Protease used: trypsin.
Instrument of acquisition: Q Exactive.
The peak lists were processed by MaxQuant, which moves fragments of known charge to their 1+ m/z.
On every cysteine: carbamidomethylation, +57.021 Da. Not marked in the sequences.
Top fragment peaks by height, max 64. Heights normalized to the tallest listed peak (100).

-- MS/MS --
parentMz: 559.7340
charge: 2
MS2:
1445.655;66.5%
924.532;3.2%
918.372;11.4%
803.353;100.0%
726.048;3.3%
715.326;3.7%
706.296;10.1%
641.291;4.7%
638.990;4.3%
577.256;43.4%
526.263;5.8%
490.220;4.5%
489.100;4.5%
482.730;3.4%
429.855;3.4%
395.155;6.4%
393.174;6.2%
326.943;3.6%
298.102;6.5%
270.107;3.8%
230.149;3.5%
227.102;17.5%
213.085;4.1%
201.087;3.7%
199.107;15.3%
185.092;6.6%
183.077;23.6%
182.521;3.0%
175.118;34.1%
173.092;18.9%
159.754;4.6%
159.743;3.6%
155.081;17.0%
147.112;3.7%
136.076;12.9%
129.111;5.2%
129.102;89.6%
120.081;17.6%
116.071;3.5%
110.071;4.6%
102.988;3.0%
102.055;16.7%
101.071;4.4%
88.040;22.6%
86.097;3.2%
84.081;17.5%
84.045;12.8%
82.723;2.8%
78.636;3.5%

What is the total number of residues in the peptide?
Its length is 10 residues.

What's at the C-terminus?
Arginine [R].

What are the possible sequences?
EADPESEADR
Chance of being right: 0.99

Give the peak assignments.
imm(E-18): 84.045
imm(D): 88.040
a1: 102.055
a2: 173.092
y1: 175.118
b2-18: 183.077
int(DP-28): 185.092
int(PE-28): 199.107
b2: 201.087
int(DP): 213.085
int(PE): 227.102
b3-18: 298.102
y7-18(2+): 393.174
b4-18: 395.155
y4: 490.220
y5: 577.256
y6: 706.296
y7: 803.353
y8: 918.372

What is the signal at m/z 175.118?
The peak at m/z 175.118 is assigned to y1, which represents the last residue (R), charge 1+.

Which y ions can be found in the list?
y1, y4, y5, y6, y7 and y8.

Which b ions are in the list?
b2.